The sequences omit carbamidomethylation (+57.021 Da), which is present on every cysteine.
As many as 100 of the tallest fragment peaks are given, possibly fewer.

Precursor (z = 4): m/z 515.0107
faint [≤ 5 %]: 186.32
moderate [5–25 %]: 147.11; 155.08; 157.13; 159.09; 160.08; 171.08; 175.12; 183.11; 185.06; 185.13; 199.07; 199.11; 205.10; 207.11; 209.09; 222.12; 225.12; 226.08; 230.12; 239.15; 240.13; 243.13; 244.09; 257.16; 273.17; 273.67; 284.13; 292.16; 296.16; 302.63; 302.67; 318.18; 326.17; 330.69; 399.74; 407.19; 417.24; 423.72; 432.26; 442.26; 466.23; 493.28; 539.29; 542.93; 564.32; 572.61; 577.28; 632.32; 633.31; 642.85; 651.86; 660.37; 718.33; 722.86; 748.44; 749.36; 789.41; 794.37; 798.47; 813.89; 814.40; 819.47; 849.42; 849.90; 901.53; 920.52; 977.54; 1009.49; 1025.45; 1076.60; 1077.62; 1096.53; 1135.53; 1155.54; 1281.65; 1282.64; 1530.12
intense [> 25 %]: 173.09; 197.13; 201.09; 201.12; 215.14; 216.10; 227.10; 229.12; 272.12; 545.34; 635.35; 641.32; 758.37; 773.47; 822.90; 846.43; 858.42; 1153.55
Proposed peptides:
1) VEIAEAYKGSYGEDLREK, probability 99%
Mass error: +1.2 ppm
Source protein: Annexin (EmuJ_000041200, A0A087VWP5)
Observed mass: 2056.014 Da
Residues the ladder does not order: V1-E2, R16-E17
Labelled peaks: 147.11 [y1], 432.26 [y3], 545.34 [y4], 273.17 [y4 2+], 660.37 [y5], 330.69 [y5 2+], 789.41 [y6], 846.43 [y7], 423.72 [y7 2+], 1009.49 [y8], 1096.53 [y9], 1153.55 [y10], 577.28 [y10 2+], 1281.65 [y11], 641.32 [y11 2+], 722.86 [y12 2+], 758.37 [y13 2+], 822.90 [y14 2+], 858.42 [y15 2+], 572.61 [y15 3+], 229.12 [b2], 1135.53 [y10-H2O], 632.32 [y11-H2O 2+], 749.36 [y13-H2O 2+], 813.89 [y14-H2O 2+], 849.42 [y15-H2O 2+], 849.90 [y15-NH3 2+], 201.12 [a2], 157.13 [internal IA-CO], 173.09 [internal AE-CO], 185.13 [internal IA], 201.09 [internal AE], 215.14 [internal EI-CO], 225.12 [internal EI-H2O], 243.13 [internal EI], 272.12 [internal AEA], 292.16 [internal YK]
Apparently also in the isolation window: NEPEVGTAIAASMKK [z=3] - 244.09 [b2], 493.28 [y4], 564.32 [y5], 635.35 [y6], 748.44 [y7], 819.47 [y8], 920.52 [y9], 977.54 [y10]

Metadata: The biological material was derived from Echinococcus multilocularis. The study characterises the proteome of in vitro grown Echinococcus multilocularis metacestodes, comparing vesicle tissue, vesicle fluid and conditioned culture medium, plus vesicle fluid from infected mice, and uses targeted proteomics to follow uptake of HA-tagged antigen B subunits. Sample conditions: material: metacestode vesicle tissue; method: nanoLC C18, Q Exactive, data-dependent label-free. The protease here was trypsin. The technique used to fragment the peptides was HCD.